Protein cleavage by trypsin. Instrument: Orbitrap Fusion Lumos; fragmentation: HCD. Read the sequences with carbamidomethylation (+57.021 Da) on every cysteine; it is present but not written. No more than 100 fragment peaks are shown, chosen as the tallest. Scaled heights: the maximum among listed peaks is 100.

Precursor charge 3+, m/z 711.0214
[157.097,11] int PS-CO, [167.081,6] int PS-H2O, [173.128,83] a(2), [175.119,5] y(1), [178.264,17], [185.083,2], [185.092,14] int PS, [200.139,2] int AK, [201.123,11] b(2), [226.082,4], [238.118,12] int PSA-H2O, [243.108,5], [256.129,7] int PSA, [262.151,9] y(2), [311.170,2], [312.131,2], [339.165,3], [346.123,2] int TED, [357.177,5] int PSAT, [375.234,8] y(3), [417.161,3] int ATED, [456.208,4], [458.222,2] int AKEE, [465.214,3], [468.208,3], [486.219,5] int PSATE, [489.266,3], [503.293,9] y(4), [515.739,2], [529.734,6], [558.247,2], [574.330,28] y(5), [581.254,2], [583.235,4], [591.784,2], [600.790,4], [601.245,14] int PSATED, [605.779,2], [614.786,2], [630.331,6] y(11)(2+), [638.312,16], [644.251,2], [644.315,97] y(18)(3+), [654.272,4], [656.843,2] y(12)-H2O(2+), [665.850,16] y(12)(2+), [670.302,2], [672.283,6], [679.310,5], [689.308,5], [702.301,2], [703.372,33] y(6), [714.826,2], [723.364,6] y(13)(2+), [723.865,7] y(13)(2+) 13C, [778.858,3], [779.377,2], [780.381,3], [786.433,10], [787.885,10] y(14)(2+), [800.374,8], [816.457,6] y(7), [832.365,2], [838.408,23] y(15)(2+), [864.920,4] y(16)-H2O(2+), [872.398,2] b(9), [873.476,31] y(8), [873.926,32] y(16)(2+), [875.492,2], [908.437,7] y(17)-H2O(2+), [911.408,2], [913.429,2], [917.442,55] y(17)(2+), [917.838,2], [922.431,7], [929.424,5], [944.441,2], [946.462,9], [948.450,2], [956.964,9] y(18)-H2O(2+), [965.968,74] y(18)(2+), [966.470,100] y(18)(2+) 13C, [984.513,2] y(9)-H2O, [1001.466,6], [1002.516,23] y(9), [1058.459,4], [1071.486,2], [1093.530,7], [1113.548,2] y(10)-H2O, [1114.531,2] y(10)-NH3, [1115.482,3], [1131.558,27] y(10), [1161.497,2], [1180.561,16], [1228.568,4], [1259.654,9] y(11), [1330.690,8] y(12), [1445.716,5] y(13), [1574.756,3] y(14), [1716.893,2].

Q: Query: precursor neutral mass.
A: Mass (neutral) 2130.042 Da, computed as (m/z − 1.00728) × 3.

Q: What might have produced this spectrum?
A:
1. SLPSATEDAKEEGLEAQISR [99%]
Apparently also in the isolation window: NQSFCPTVNLDK [z=2] - 243.108: b(2), 489.266: y(4), 786.433: y(7), 946.462: y(8), 1093.530: y(9), 1180.561: y(10)